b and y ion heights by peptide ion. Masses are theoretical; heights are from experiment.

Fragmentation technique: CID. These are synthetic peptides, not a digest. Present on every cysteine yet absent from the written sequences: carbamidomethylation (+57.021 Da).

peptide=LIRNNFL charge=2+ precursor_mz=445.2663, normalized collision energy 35
132.102 / 87 [y1]
227.175 / 130 [b2]
279.170 / 109 [y2]
306.185 / 22 [b5 2+]
332.182 / 152 [y5 2+]
379.719 / 1000 [b6 2+]
383.277 / 65 [b3]
388.724 / 65 [y6 2+]
497.319 / 22 [b4]
507.256 / 22 [y4]
611.362 / 196 [b5]
663.357 / 391 [y5]
758.431 / 500 [b6]
776.441 / 43 [y6]

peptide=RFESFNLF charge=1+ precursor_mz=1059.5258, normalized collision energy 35
304.177 / 50 [b2]
433.219 / 510 [b3]
520.251 / 100 [b4]
667.320 / 220 [b5]
756.356 / 10 [y6]
781.363 / 850 [b6]
894.447 / 1000 [b7]
903.425 / 50 [y7]

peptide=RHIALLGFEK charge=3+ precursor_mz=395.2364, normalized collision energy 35
147.113 / 60 [y1]
204.129 / 200 [b3 2+]
239.648 / 630 [b4 2+]
276.155 / 20 [y2]
294.167 / 400 [b2]
296.190 / 480 [b5 2+]
297.168 / 190 [y5 2+]
352.732 / 360 [b6 2+]
353.710 / 140 [y6 2+]
381.243 / 120 [b7 2+]
389.229 / 50 [y7 2+]
407.251 / 220 [b3]
423.224 / 80 [y3]
445.771 / 70 [y8 2+]
454.777 / 20 [b8 2+]
478.288 / 520 [b4]
480.245 / 1000 [y4]
514.300 / 10 [y9 2+]
519.298 / 60 [b9 2+]
591.373 / 550 [b5]
593.329 / 540 [y5]
704.457 / 20 [b6]
706.413 / 410 [y6]
761.478 / 20 [b7]
777.451 / 100 [y7]

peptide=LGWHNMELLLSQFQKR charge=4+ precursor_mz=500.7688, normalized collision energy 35
171.113 / 50 [b2]
175.119 / 30 [y1]
216.140 / 10 [y3 2+]
303.214 / 30 [y2]
304.651 / 20 [b5 2+]
340.538 / 110 [y8 3+]
353.703 / 30 [y5 2+]
357.192 / 40 [b3]
370.171 / 70 [b6 2+]
378.233 / 100 [y9 3+]
397.219 / 360 [y6 2+]
421.247 / 70 [y10 3+]
431.272 / 40 [y3]
434.692 / 280 [b7 2+]
453.761 / 620 [y7 2+]
464.927 / 70 [y11 3+]
491.234 / 450 [b8 2+]
494.251 / 110 [b4]
510.303 / 720 [y8 2+]
547.776 / 160 [b9 2+]
548.628 / 120 [y13 3+]
566.846 / 920 [y9 2+]
578.341 / 80 [y4]
604.318 / 40 [b10 2+]
608.294 / 70 [b5]
609.319 / 40 [b15 3+]
610.654 / 960 [y14 3+]
629.661 / 1000 [y15 3+]
631.367 / 330 [y10 2+]
696.887 / 30 [y11 2+]
706.399 / 20 [y5]
711.864 / 20 [b12 2+]
739.334 / 40 [b6]
753.909 / 40 [y12 2+]
793.432 / 50 [y6]
822.438 / 30 [y13 2+]
868.377 / 130 [b7]
981.461 / 80 [b8]
1094.545 / 20 [b9]

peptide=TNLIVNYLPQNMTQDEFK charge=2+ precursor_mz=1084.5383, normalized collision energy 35
442.266 / 20 [b4]
538.251 / 20 [y4]
541.334 / 30 [b5]
655.377 / 20 [b6]
666.309 / 20 [y5]
767.357 / 70 [y6]
814.375 / 10 [y13 2+]
818.441 / 70 [b7]
863.909 / 10 [y14 2+]
898.398 / 80 [y7]
920.451 / 20 [y15 2+]
931.525 / 160 [b8]
976.993 / 30 [y16 2+]
1012.440 / 40 [y8]
1028.578 / 40 [b9]
1034.014 / 20 [y17 2+]
1140.499 / 10 [y9]
1156.636 / 20 [b10]
1237.552 / 1000 [y10]
1270.679 / 20 [b11]
1350.636 / 220 [y11]
1401.719 / 20 [b12]
1502.767 / 10 [b13]
1513.699 / 60 [y12]
1627.742 / 90 [y13]
1630.826 / 20 [b14]
1726.811 / 60 [y14]

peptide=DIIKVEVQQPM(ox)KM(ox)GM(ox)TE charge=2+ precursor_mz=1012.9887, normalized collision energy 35
569.366 / 120 [b5]
698.408 / 80 [b6]
728.295 / 40 [y6]
797.477 / 120 [b7]
842.391 / 40 [y14 2+]
888.938 / 80 [b15 2+]
898.933 / 80 [y15 2+]
925.535 / 120 [b8]
939.462 / 160 [b16 2+]
955.475 / 120 [y16 2+]
972.383 / 1000 [y8]
1053.594 / 280 [b9]
1228.501 / 40 [y10]
1327.569 / 80 [y11]
1425.777 / 80 [b12]
1456.612 / 80 [y12]
1555.680 / 80 [y13]

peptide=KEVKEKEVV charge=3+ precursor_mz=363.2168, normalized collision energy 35
118.086 / 30 [y1]
346.197 / 20 [y3]
357.213 / 1000 [b3]
415.753 / 40 [y7 2+]
474.292 / 10 [y4]
480.274 / 40 [y8 2+]
485.308 / 80 [b4]

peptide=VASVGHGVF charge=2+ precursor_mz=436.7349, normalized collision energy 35
166.086 / 250 [y1]
171.113 / 290 [b2]
258.145 / 60 [b3]
265.155 / 40 [y2]
322.176 / 20 [y3]
351.682 / 160 [y7 2+]
354.195 / 100 [b8 2+]
357.213 / 30 [b4]
387.201 / 30 [y8 2+]
414.235 / 100 [b5]
516.257 / 200 [y5]
551.294 / 30 [b6]
608.315 / 20 [b7]
615.325 / 100 [y6]
702.357 / 1000 [y7]
707.383 / 460 [b8]
773.394 / 100 [y8]

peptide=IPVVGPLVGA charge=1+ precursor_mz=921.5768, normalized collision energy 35
310.213 / 30 [b3]
409.281 / 20 [b4]
456.282 / 110 [y5]
466.302 / 250 [b5]
513.303 / 210 [y6]
563.355 / 80 [b6]
612.372 / 240 [y7]
676.439 / 140 [b7]
711.440 / 20 [y8]
775.508 / 1000 [b8]
808.493 / 70 [y9]
832.529 / 130 [b9]

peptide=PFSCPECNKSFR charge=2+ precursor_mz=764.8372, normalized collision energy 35
245.128 / 60 [b2]
322.187 / 30 [y2]
332.160 / 70 [b3]
409.219 / 110 [y3]
492.191 / 100 [b4]
519.245 / 220 [y8 2+]
537.314 / 50 [y4]
599.261 / 180 [y9 2+]
642.777 / 520 [y10 2+]
651.357 / 60 [y5]
716.311 / 260 [y11 2+]
718.286 / 50 [b6]
811.388 / 150 [y6]
878.317 / 20 [b7]
940.431 / 50 [y7]
992.360 / 20 [b8]
1037.483 / 1000 [y8]
1120.455 / 70 [b9]
1197.514 / 130 [y9]
1207.487 / 20 [b10]
1284.546 / 210 [y10]
1354.555 / 40 [b11]
1431.614 / 20 [y11]

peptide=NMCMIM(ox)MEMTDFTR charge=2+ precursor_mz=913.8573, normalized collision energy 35
276.167 / 74 [y2]
406.121 / 148 [b3]
423.235 / 210 [y3]
450.200 / 25 [y7 2+]
515.720 / 25 [y8 2+]
537.162 / 123 [b4]
538.262 / 370 [y4]
589.238 / 37 [y9 2+]
639.310 / 654 [y5]
645.780 / 62 [y10 2+]
650.246 / 136 [b5]
711.300 / 222 [y11 2+]
770.350 / 691 [y6]
791.316 / 951 [y12 2+]
797.281 / 420 [b6]
856.836 / 444 [y13 2+]
899.393 / 1000 [y7]
928.322 / 99 [b7]
1030.433 / 753 [y8]
1057.364 / 259 [b8]
1177.469 / 309 [y9]
1188.405 / 198 [b9]
1289.453 / 173 [b10]
1290.553 / 222 [y10]
1404.479 / 210 [b11]
1421.593 / 247 [y11]
1551.548 / 136 [b12]
1581.624 / 185 [y12]
1652.596 / 86 [b13]

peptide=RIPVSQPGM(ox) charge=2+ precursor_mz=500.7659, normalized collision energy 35
166.053 / 80 [y1]
223.075 / 30 [y2]
270.192 / 90 [b2]
320.127 / 980 [y3]
389.732 / 10 [b7 2+]
418.243 / 30 [b8 2+]
448.186 / 50 [y4]
466.314 / 140 [b4]
535.218 / 80 [y5]
553.346 / 50 [b5]
681.404 / 1000 [b6]
731.339 / 130 [y7]
835.478 / 130 [b8]

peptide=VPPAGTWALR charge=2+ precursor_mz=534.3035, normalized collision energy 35
197.128 / 100 [b2]
365.218 / 20 [b4]
436.243 / 290 [y8 2+]
484.769 / 1000 [y9 2+]
523.287 / 10 [b6]
545.319 / 10 [y4]
646.367 / 10 [y5]
703.389 / 60 [y6]
774.426 / 20 [y7]
871.478 / 780 [y8]
893.488 / 10 [b9]